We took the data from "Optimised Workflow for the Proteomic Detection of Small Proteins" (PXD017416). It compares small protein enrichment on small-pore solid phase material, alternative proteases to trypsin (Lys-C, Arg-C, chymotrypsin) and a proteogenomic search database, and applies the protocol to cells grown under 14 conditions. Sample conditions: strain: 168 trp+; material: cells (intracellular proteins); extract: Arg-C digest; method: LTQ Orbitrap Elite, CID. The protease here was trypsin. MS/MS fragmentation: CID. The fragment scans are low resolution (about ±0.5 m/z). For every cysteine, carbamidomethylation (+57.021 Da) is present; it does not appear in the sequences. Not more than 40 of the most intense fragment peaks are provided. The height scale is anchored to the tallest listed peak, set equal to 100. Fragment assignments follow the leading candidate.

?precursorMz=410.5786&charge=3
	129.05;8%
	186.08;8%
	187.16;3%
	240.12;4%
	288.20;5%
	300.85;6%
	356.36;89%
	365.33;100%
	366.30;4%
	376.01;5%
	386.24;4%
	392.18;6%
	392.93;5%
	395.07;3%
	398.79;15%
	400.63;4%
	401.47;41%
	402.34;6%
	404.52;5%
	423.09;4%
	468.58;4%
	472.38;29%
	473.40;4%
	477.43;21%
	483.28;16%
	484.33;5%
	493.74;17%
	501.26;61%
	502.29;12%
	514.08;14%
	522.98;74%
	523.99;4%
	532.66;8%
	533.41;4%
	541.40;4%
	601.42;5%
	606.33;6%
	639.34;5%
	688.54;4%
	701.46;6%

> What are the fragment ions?
- 288.20: y2
- 401.47: y3
- 300.85: y5++
- 365.33: y6++
- 522.98: y9++
- 186.08: b2
- 386.24: b4
- 501.26: b5
- 356.36: y6-H2O++
- 514.08: y9-H2O++
- 483.28: b5-H2O
- 472.38: y4 or y8++
- 402.34: y3 iso1
- 484.33: b5-H2O iso1
- 502.29: b5 iso1

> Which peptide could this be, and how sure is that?
GKTVDEKALIR
Probability: 99%
Close rivals: none found

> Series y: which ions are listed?
y2, y3, y5, y6 and y9.

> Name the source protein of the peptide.
Probable 2-ketogluconate reductase (yvcT, O32264), residues 241 to 251.

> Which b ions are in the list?
b2, b4 and b5.

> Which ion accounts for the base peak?
m/z 365.33 is due to y6++, that is, the last 6 residues (EKALIR), charge 2+.